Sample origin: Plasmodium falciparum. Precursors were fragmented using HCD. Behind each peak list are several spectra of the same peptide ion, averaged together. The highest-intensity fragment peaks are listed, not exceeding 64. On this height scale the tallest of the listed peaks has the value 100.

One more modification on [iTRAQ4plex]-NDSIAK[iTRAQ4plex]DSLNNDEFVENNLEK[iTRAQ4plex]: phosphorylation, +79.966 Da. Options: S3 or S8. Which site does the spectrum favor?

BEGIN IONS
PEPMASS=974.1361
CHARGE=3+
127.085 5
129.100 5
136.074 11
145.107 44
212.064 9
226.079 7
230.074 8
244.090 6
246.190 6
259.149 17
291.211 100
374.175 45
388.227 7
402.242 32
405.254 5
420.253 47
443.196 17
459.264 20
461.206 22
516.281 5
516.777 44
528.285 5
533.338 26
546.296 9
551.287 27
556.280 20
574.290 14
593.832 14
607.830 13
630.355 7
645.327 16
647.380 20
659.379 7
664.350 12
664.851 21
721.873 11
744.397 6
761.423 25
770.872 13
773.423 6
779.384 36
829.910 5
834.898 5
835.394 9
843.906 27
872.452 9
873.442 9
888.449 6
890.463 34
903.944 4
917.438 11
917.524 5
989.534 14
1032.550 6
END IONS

The signal assigned to b6^2 at 459.264, b3 at 461.206 and b7^2 at 516.777 is compatible with S8 and not with S3. S8 is the site: [iTRAQ4plex]-NDSIAK[iTRAQ4plex]DS[Phospho]LNNDEFVENNLEK[iTRAQ4plex].

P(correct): 0.99
Matched peaks: 291.211 (y1) | 420.253 (y2) | 533.338 (y3) | 647.380 (y4) | 761.423 (y5) | 890.463 (y6) | 989.534 (y7) | 259.149 (b1) | 374.175 (b2) | 461.206 (b3) | 574.290 (b4) | 645.327 (b5) | 917.524 (b6) | 459.264 (b6^2) | 1032.550 (b7) | 516.777 (b7^2) | 402.242 (y2-H2O) | 630.355 (y4-NH3) | 744.397 (y5-NH3) | 872.452 (y6-H2O) | 873.442 (y6-NH3) | 443.196 (b3-H2O) | 556.280 (b4-H2O) | 551.287 (b8-H3PO4^2) | 607.830 (b9-H3PO4^2) | 664.851 (b10-H3PO4^2) | 721.873 (b11-H3PO4^2) | 779.384 (b12-H3PO4^2) | 843.906 (b13-H3PO4^2) | 917.438 (b14-H3PO4^2) | 546.296 (a4) | 226.079 (EN-H2O internal) | 230.074 (ND internal) | 244.090 (EN internal) | 388.227 (K[iTRAQ4plex]D internal) | 145.107 (tag ion)